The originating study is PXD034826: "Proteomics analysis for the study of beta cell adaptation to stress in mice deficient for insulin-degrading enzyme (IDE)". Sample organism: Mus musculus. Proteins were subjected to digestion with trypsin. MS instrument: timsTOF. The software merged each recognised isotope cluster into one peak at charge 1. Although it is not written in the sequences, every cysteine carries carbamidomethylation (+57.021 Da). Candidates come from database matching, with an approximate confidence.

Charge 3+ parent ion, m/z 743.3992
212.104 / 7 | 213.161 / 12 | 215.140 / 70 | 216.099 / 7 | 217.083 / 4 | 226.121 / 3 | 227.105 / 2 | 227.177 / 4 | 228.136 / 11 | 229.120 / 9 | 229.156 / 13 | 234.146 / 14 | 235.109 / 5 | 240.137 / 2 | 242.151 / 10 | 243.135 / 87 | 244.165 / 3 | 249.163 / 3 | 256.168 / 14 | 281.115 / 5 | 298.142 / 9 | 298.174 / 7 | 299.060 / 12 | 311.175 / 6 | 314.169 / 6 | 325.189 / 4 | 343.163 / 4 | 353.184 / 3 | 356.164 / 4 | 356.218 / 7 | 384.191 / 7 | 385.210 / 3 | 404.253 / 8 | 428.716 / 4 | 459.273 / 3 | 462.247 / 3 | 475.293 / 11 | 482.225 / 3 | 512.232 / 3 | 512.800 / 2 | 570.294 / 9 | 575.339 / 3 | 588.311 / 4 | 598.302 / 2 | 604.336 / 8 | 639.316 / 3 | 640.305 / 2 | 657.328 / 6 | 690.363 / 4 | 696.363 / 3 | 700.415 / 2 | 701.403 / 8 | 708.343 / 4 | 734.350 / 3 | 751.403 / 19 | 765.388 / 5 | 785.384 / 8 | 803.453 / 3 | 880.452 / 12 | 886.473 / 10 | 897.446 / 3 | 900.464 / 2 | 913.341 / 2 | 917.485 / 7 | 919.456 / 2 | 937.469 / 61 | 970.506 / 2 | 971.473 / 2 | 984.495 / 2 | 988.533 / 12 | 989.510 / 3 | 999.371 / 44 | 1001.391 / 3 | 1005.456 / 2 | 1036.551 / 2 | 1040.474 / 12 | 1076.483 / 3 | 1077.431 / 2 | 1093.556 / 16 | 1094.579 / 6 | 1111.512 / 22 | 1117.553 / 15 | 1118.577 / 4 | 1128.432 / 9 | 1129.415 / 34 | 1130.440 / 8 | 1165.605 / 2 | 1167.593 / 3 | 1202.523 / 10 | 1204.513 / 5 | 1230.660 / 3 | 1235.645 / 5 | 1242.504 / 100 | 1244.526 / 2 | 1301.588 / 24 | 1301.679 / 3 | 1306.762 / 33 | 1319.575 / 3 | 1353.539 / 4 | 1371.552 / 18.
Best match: APEAAGVFALALEANLDLTWR, 0.60 or something unlisted, 0.40
Neutral mass: 2227.176 Da
Fragment matches: y(3) 462.247 | y(4) 575.339 | y(5) 690.363 | y(6) 803.453 | y(7) 917.485 | y(8) 988.533 | y(9) 1117.553 | y(10) 1230.660 | y(11) 1301.679 | b(3) 298.142 | y(7)-NH3 900.464 | y(8)-H2O 970.506 | y(16)-NH3 2+ 886.473